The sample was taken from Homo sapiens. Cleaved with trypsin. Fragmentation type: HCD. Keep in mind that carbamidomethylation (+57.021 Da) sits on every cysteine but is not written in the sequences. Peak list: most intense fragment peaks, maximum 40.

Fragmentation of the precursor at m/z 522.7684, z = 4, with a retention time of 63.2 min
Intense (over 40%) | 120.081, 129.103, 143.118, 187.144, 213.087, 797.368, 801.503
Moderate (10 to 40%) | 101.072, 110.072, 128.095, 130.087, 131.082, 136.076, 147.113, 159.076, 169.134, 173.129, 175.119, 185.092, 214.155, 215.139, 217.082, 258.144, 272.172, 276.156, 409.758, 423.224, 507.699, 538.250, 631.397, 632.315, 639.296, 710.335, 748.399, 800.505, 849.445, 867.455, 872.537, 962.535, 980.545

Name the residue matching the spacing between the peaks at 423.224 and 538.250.
The spacing comes out at 115.026. That corresponds to aspartate (D), residue mass 115.027.

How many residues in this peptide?
Number of residues: 19.

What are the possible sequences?
TIVLHDTSLPDVSATDFEK
Est. probability: 99%
Alternatives: none close

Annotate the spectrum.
[(110.072, "imm(H)"), (120.081, "imm(F)"), (129.103, "y1-H2O+"), (130.087, "y1-NH3+"), (131.082, "internal SA-CO"), (147.113, "y1+"), (159.076, "internal SA"), (185.092, "internal PD-CO"), (187.144, "a2+"), (213.087, "internal PD"), (215.139, "b2+"), (217.082, "internal DT"), (258.144, "y2-H2O+"), (276.156, "y2+"), (423.224, "y3+"), (538.250, "y4+"), (639.296, "y5+"), (710.335, "y6+"), (797.368, "y7+"), (849.445, "b8-H2O+"), (867.455, "b8+"), (962.535, "b9-H2O+"), (980.545, "b9+")]

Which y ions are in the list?
y1, y2, y3, y4, y5, y6 and y7.

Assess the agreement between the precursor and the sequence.
Referenced to the computed m/z of 522.7678, the error is +1.1 ppm.